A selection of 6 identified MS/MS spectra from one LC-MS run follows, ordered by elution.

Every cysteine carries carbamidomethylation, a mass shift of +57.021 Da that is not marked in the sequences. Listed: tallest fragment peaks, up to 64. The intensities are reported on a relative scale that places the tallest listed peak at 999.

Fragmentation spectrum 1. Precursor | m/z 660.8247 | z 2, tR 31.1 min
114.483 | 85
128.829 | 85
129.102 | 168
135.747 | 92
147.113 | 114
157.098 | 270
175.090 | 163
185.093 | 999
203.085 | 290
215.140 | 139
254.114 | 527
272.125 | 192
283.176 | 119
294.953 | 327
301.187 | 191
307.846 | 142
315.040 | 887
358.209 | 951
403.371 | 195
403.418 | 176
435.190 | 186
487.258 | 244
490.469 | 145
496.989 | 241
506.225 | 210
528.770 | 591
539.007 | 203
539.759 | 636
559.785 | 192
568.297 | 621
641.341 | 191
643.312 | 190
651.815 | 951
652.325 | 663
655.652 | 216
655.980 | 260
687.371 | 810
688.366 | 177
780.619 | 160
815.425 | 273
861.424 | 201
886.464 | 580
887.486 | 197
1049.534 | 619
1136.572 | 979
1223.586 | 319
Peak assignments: 147.113 -> y1 | 301.187 -> y3 | 358.209 -> y4 | 487.258 -> y5 | 687.371 -> y7 | 815.425 -> y8 | 886.464 -> y9 | 1049.534 -> y10 | 1136.572 -> y11 | 1223.586 -> y12 | 185.093 -> b2 | 272.125 -> b3 | 435.190 -> b4 | 506.225 -> b5 | 129.102 -> y1-18 | 283.176 -> y3-18 | 559.785 -> y11-18(2+) | 254.114 -> b3-18 | 157.098 -> a2 | 651.815 -> parent-18(2+) | 652.325 -> parent-17(2+)
First choice: PSSYAQSLEGPGK
Conf.: 0.99
Also possible: none close

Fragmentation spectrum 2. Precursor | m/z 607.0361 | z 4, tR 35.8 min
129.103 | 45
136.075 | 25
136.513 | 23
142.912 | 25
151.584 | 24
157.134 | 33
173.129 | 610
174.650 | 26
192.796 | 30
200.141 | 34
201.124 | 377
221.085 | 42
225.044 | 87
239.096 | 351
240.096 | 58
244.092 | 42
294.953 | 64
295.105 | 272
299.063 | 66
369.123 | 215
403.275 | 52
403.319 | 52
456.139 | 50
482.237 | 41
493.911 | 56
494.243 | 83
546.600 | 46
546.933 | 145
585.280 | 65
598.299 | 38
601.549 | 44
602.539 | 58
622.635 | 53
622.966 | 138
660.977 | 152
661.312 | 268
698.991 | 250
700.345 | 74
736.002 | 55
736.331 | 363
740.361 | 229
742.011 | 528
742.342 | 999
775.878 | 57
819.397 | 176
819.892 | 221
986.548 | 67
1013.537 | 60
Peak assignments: 585.280 -> y10(2+) | 740.361 -> y13(2+) | 493.911 -> y13(3+) | 775.878 -> y14(2+) | 819.397 -> y15(2+) | 546.600 -> y15(3+) | 622.635 -> y17(3+) | 660.977 -> y18(3+) | 698.991 -> y19(3+) | 742.011 -> y20(3+) | 201.124 -> b2 | 173.129 -> a2 | 602.539 -> parent-17(4+) | 494.243 -> y13(3+) iso1 | 546.933 -> y15(3+) iso1 | 622.966 -> y17(3+) iso1 | 661.312 -> y18(3+) iso1 | 742.342 -> y20(3+) iso1 | 819.892 -> y15(2+) iso1
First choice: SLENDDLSAPGREPGHFNPESR isolated at M+1
Conf.: 0.90
Also possible: none close

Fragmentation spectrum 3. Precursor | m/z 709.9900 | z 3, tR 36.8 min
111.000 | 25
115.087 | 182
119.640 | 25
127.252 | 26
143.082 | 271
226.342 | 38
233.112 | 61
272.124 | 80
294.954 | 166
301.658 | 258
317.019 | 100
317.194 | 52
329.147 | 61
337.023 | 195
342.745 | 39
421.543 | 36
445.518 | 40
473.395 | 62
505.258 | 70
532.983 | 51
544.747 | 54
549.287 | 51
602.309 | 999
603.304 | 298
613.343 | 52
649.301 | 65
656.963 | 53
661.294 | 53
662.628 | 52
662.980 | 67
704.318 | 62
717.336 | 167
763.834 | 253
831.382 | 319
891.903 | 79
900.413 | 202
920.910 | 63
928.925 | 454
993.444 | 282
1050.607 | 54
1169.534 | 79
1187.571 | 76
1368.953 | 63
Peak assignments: 317.194 -> y3 | 505.258 -> y5 | 602.309 -> y6 | 301.658 -> y6(2+) | 717.336 -> y7 | 831.382 -> y8 | 900.413 -> y17(2+) | 928.925 -> y18(2+) | 993.444 -> y19(2+) | 143.082 -> b2 | 272.124 -> b3 | 329.147 -> b4 | 1169.534 -> b12 | 649.301 -> b13(2+) | 763.834 -> b15(2+) | 544.747 -> y10-18(2+) | 891.903 -> y17-17(2+) | 115.087 -> a2 | 704.318 -> parent-17(3+)
First choice: AAQ[Deamidated]GPSGHLSDFQNDPGMAAR
Conf.: 0.90
Also possible: none close

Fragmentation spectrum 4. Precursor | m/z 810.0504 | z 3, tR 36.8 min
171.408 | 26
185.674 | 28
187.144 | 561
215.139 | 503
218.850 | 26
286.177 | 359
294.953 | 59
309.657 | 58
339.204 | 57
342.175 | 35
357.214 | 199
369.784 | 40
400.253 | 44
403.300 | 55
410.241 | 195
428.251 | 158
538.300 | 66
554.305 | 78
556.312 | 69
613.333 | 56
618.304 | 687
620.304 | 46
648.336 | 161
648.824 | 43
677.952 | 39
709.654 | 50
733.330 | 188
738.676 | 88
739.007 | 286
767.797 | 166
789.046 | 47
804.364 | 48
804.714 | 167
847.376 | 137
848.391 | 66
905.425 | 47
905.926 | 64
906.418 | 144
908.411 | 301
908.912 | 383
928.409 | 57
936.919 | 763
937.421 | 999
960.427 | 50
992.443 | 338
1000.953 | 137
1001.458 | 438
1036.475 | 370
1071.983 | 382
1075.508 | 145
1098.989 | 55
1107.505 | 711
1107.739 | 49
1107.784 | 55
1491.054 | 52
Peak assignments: 618.304 -> y6 | 309.657 -> y6(2+) | 733.330 -> y7 | 847.376 -> y8 | 908.411 -> y17(2+) | 936.919 -> y18(2+) | 1000.953 -> y19(2+) | 1036.475 -> y20(2+) | 1071.983 -> y21(2+) | 1107.505 -> y22(2+) | 738.676 -> y22(3+) | 215.139 -> b2 | 286.177 -> b3 | 357.214 -> b4 | 428.251 -> b5 | 556.312 -> b6 | 613.333 -> b7 | 905.926 -> b18(2+) | 554.305 -> y6-64 | 928.409 -> y18-17(2+) | 992.443 -> y19-17(2+) | 1075.508 -> y22-64(2+) | 1098.989 -> y22-17(2+) | 339.204 -> b4-18 | 410.241 -> b5-18 | 538.300 -> b6-18 | 187.144 -> a2 | 400.253 -> a5 | 342.175 -> int(AAAQ) | 908.912 -> y17(2+) iso1 | 937.421 -> y18(2+) iso1
First choice: TLAAAQGPSGHLSDFQNDPGM[Oxidation]AAR
Conf.: 0.90
Also possible: none close

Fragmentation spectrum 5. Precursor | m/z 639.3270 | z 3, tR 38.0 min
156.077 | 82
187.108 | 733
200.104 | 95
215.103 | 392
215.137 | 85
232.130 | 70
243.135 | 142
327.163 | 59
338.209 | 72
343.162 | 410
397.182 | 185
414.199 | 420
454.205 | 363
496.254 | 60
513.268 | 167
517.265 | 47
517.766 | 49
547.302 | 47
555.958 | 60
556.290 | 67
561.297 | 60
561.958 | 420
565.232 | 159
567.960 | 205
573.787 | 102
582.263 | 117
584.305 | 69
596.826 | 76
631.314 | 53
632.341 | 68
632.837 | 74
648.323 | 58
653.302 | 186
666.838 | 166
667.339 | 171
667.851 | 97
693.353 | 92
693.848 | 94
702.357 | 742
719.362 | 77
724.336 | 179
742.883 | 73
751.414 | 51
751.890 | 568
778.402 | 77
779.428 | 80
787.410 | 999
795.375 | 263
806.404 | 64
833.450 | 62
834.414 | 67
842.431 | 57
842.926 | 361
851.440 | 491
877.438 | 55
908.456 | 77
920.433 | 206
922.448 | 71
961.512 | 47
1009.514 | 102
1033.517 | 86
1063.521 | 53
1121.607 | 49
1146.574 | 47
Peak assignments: 156.077 -> y1 | 397.182 -> y4 | 454.205 -> y5 | 582.263 -> y6 | 653.302 -> y7 | 724.336 -> y8 | 795.375 -> y9 | 908.456 -> y10 | 1009.514 -> y11 | 1146.574 -> y12 | 573.787 -> y12(2+) | 666.838 -> y14(2+) | 702.357 -> y15(2+) | 751.890 -> y16(2+) | 787.410 -> y17(2+) | 851.440 -> y18(2+) | 567.960 -> y18(3+) | 215.103 -> b2 | 343.162 -> b3 | 414.199 -> b4 | 513.268 -> b5 | 584.305 -> b6 | 1121.607 -> b11 | 561.297 -> b11(2+) | 596.826 -> b12(2+) | 632.341 -> b13(2+) | 565.232 -> y6-17 | 693.353 -> y15-18(2+) | 693.848 -> y15-17(2+) | 742.883 -> y16-18(2+) | 778.402 -> y17-18(2+) | 842.431 -> y18-18(2+) | 842.926 -> y18-17(2+) | 187.108 -> a2 | 200.104 -> int(QA) | 215.137 -> int(TL) | 667.339 -> y14(2+) iso1
First choice: DVQAVASVHTLAAAQGPSGH
Conf.: 0.99
Also possible: none close

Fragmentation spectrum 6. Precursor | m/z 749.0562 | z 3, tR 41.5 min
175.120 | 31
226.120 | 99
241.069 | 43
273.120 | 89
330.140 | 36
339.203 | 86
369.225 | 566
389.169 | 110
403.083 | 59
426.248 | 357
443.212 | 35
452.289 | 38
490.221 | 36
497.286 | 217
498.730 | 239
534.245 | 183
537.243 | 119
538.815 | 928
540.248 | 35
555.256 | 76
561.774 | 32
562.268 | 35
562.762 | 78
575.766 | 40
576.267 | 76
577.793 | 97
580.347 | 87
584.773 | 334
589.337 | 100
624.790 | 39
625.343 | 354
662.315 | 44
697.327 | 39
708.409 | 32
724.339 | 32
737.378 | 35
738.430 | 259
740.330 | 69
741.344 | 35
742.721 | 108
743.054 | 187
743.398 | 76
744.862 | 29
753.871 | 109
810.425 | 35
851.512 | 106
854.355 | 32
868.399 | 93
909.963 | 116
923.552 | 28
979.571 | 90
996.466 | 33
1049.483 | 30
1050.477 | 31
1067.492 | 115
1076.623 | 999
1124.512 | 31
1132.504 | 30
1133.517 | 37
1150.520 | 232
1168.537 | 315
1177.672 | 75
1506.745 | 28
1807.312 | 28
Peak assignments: 175.120 -> y1 | 369.225 -> y3 | 426.248 -> y4 | 497.286 -> y5 | 625.343 -> y6 | 738.430 -> y7 | 851.512 -> y8 | 979.571 -> y10 | 1076.623 -> y11 | 538.815 -> y11(2+) | 1177.672 -> y12 | 589.337 -> y12(2+) | 273.120 -> b4 | 330.140 -> b5 | 555.256 -> b8 | 740.330 -> b10 | 868.399 -> b11 | 1067.492 -> b13 | 1168.537 -> b14 | 1506.745 -> b18 | 537.243 -> b8-18 | 1049.483 -> b13-18 | 1150.520 -> b14-18 | 742.721 -> parent-18(3+) | 743.054 -> parent-17(3+) | 226.120 -> int(PGA) | 339.203 -> int(PGAL) | 452.289 -> int(PGALL) | 580.347 -> int(PGALLQ)
First choice: GAGSGPGAGQQQATPGALLQAGPPR isolated at M+1
Conf.: 0.90
Also possible: none close

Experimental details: Sampled organism(s): Homo sapiens. Fragmentation mode: HCD.